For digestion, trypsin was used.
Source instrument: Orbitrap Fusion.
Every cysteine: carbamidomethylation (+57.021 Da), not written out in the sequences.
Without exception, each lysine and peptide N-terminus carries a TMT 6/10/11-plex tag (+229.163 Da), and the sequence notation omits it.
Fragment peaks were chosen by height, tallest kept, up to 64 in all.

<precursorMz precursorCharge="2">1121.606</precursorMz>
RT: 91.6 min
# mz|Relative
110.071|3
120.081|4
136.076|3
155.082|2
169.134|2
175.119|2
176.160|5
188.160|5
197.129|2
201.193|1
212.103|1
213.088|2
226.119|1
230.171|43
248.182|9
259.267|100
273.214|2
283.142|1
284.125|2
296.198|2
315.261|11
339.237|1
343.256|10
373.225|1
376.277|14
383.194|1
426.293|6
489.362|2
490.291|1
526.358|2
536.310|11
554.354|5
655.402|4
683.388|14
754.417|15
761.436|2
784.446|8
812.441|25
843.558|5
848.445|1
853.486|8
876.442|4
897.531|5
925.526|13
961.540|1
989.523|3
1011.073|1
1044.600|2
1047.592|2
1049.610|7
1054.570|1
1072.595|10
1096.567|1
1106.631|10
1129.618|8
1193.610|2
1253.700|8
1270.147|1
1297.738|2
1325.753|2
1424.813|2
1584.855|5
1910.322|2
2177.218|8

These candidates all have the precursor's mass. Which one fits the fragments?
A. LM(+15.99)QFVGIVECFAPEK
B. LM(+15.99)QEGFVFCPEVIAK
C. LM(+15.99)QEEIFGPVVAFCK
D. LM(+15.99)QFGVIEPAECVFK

(C)

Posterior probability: 99%
Fragment matches:
mz,ion
120.08,Imm-F
230.17,whole tag
296.20,internal PVV
315.26,a1
343.26,b1
376.28,y1
426.29,b2-CH4SO
490.29,b2
536.31,y2
554.35,b3-CH4SO
683.39,y3
754.42,y4
812.44,b5-CH4SO
848.45,a5
853.49,y5
876.44,b5
925.53,b6-CH4SO
989.52,b6
1049.61,y7
1072.60,b7-CH4SO
1106.63,y8
1129.62,b8-CH4SO
1193.61,b8
1253.70,y9
1424.81,b11-CH4SO